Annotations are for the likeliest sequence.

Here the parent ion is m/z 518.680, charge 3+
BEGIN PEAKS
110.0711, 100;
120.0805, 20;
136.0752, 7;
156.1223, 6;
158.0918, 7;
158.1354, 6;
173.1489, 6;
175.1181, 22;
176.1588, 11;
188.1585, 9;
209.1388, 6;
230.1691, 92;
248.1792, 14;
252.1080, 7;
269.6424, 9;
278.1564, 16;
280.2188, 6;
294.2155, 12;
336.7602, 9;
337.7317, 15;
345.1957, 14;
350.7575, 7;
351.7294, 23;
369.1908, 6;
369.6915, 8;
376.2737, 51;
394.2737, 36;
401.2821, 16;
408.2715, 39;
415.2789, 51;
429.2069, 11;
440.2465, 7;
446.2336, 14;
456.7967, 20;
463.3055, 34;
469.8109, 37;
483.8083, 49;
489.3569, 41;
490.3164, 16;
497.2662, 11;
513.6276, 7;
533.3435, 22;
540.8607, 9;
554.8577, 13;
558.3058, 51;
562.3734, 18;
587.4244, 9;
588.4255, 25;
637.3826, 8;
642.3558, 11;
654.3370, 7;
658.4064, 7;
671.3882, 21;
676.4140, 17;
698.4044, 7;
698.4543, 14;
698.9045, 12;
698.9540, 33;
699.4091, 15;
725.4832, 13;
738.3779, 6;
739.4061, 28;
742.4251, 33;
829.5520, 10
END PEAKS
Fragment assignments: 376.2737 (y1); 489.3569 (y2); 588.4255 (y3); 725.4832 (y4); 587.4244 (b1); 294.2155 (b1(2+)); 350.7575 (b2(2+)); 829.5520 (b3); 415.2789 (b3(2+)); 483.8083 (b4(2+)); 533.3435 (b5(2+)); 110.0711 (immonium H); 230.1691 (whole tag)
Peptide: [TMT6plex]-K[TMT6plex]LEHVIK[TMT6plex]
How sure: 99%
Formula: C64[13C]12H131N14[15N]3O16
Monoisotopic mass: 1553.0273 Da
Cleavages seen: 6 of 6

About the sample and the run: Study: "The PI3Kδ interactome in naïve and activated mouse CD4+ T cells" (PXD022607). The sample is from Mus musculus. Proteins were digested with trypsin. MS instrument: Q Exactive Plus | fragmentation: HCD.